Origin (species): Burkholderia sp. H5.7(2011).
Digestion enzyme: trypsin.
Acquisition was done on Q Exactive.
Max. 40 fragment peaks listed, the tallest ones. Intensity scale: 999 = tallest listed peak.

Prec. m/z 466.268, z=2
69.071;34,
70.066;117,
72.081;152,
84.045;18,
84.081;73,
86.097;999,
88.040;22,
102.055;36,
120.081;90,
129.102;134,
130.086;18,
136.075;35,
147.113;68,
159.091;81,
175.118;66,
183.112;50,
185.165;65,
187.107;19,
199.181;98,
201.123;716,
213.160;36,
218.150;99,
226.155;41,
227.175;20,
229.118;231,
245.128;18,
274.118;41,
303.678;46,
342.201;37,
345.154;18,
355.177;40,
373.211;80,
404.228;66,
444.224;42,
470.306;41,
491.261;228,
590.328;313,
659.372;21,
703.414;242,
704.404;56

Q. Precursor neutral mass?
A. Multiplying (m/z − 1.00728) by 2 gives a neutral mass of 930.521 Da.

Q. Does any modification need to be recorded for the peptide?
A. Nope.

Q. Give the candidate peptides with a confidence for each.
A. DLIVSWAK
Confidence: 99%
Next best: none

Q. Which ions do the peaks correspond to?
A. {"immonium V": 72.081, "immonium K-NH3": 84.081, "immonium L/I": 86.097, "a(1)": 88.040, "y(1)-H2O": 129.102, "y(1)-NH3": 130.086, "y(1)": 147.113, "immonium W": 159.091, "internal-IV-CO": 185.165, "internal-VS": 187.107, "internal-LI-CO": 199.181, "a(2)": 201.123, "internal-IV": 213.160, "y(2)": 218.150, "internal-LI": 227.175, "b(2)": 229.118, "internal-SW": 274.118, "b(3)": 342.201, "internal-SWA": 345.154, "y(3)": 404.228, "internal-VSWA": 444.224, "y(4)": 491.261, "y(5)": 590.328, "y(6)": 703.414}

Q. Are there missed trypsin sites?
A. Count: 0.